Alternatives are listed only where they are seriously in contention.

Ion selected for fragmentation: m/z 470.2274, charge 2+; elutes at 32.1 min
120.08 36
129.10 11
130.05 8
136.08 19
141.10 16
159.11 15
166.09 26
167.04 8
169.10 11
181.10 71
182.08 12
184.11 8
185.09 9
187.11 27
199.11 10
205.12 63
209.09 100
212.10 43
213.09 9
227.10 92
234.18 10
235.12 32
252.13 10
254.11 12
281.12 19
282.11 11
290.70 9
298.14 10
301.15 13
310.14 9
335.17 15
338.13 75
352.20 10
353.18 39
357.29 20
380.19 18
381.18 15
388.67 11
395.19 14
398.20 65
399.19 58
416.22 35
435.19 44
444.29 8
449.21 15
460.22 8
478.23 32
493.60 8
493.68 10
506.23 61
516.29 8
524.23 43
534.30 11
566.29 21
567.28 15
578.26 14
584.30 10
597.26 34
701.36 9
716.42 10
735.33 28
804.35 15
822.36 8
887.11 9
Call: EPEPAPNSV
P(correct): 99%
Monoisotopic mass: 938.4345 Da
Precursor mass error: +6.1 ppm
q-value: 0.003
Protein match: Transcription cofactor vestigial-like protein 4 (VGLL4, Q14135)
Species: Homo sapiens
Order not shown by the fragments: E1-P2, P4-A5, P6-N7
Ion assignments:
141.10  internal PA-CO
169.10  internal PA
184.11  internal PN-CO
187.11  y2-H2O
199.11  a2
205.12  y2
209.09  b2-H2O
212.10  internal PN
227.10  b2
298.14  internal EPA
301.15  y3-H2O
338.13  b3-H2O
380.19  internal PAPN
395.19  internal PEPA
398.20  y4-H2O
399.19  y4-NH3
416.22  y4
435.19  b4-H2O
506.23  b5-H2O
524.23  b5
566.29  y6-H2O
584.30  y6
735.33  b7
804.35  b8-H2O
822.36  b8

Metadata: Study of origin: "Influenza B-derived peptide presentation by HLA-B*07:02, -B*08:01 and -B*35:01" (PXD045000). Source organism: Homo sapiens. No protease step here; the peptides were measured undigested. The mass spectrometer was Q Exactive.